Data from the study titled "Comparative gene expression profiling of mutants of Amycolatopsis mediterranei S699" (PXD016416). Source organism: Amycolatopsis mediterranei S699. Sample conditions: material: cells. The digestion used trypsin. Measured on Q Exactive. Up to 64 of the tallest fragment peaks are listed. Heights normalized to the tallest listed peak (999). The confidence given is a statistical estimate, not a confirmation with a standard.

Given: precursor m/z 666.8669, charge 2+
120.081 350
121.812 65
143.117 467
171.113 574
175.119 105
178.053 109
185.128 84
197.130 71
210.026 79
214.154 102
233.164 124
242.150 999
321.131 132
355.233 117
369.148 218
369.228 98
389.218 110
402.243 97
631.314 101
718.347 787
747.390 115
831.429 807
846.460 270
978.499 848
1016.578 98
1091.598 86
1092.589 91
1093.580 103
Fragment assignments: 120.081 is Imm-F, 143.117 is a2, 171.113 is b2, 175.119 is y1, 185.128 is internal LA, 214.154 is a3, 242.150 is b3, 355.233 is b4, 402.243 is y3, 631.314 is y5, 718.347 is y6, 831.429 is y7, 978.499 is y8
Ranking:
#1 GLALFLSNDNLR (confidence 99%)
Molecular formula: C59H97N17O18 | Monoisotopic mass: 1331.7197 Da | Precursor error: -0.4 ppm | Intensity explained: 75% | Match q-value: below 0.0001 | Order not fixed by the main ion series: G1-L2, N8-D9, N10-L11